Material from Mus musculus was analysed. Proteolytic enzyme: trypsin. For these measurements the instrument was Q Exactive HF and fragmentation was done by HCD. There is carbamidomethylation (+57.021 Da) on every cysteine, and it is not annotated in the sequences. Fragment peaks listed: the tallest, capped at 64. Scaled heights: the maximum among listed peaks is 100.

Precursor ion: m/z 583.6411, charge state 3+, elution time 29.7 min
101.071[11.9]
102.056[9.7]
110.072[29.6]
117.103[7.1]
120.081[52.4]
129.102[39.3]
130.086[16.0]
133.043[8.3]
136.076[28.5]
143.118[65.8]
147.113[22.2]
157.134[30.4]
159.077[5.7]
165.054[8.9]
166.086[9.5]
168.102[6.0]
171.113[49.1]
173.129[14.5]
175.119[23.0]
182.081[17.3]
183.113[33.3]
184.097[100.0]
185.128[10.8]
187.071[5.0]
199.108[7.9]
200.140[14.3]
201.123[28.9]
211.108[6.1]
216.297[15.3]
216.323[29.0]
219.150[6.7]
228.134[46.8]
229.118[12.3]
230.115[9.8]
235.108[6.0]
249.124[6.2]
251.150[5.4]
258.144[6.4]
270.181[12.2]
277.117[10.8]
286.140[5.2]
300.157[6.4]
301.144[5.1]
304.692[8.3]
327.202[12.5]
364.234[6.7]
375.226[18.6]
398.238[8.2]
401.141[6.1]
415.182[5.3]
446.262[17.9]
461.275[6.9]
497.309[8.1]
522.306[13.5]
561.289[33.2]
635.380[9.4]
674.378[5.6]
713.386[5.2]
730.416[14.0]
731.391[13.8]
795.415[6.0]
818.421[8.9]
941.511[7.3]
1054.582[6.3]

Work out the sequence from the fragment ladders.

Precursor m/z 583.6411 at 3+ works out to 1747.901 Da neutral mass.

y fragments, read from the C-terminus, starting with one water and one proton (19.018):
y1 147.113: +128.095 = K
y 375.226: +228.113 = perhaps D + L/I, or E + V, or M + P (order unknown)
y 446.262: +71.036 = A
y 561.289: +115.027 = D
y 674.378: +113.089 = L/I
y 731.391: +57.013 = G
y 818.421: +87.030 = S
From the final y ion to the whole peptide (MH+): 930.49 = unidentified residues

b series (read from the N-terminus; start 1.007, a proton):
b2 171.113: +170.106 = perhaps A + V, or G + L/I (order unknown)
b3 270.181: +99.068 = V
b4 398.238: +128.057 = Q
b5 497.309: +99.071 = V

Given the precursor mass, the b ion at 497.309 and the y ion at 818.421 break bonds that are 434.19 apart: unidentified residues

From these steps alone: {170.106}VQV{434.19}SGLDA{228.113}K. Any L could be I.

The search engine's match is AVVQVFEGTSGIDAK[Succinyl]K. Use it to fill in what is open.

The gap of 170.106 is AV, calculated 170.106.
The gap of 434.19 is FEGT, calculated 434.180.
The gap of 228.113 is K[Succinyl], calculated 228.111.
Whole peptide: calculated 1747.899 Da, measured 1747.901.

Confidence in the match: 0.99
Fragment annotation:
101.071  immonium Q
102.056  immonium E
120.081  immonium F
129.102  y1-H2O
130.086  y1-NH3
143.118  a2
147.113  y1
171.113  b2
258.144  internal SGI
270.181  b3
286.140  internal GID
300.157  internal IDA
327.202  internal VVQ
375.226  y2
398.238  b4
415.182  internal DAK[Succinyl]
446.262  y3
497.309  b5
561.289  y4
674.378  y5
713.386  y6-H2O
731.391  y6
818.421  y7